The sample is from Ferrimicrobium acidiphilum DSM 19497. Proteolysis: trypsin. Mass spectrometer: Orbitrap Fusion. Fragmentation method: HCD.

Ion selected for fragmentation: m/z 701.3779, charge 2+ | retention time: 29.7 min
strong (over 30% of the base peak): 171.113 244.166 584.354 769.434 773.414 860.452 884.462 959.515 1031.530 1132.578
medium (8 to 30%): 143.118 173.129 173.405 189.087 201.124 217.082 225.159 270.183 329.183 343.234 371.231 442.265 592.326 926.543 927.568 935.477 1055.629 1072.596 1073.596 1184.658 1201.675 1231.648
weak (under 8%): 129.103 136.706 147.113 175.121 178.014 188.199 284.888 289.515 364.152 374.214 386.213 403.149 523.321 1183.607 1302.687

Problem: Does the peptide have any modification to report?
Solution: No reportable modification.

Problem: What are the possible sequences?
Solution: VAVTFDGQPLQAR
Confidence in the match: 99%
Competing matches: none found

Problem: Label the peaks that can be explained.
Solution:
mz,ion
143.12,a2
171.11,b2
173.13,internal-VT-CO
175.12,y1
201.12,internal-VT
270.18,b3
343.23,a4
364.15,internal-TFD
371.23,b4
374.21,y3
584.35,y5
769.43,y7
884.46,y8
1031.53,y9
1132.58,y10
1231.65,y11
1302.69,y12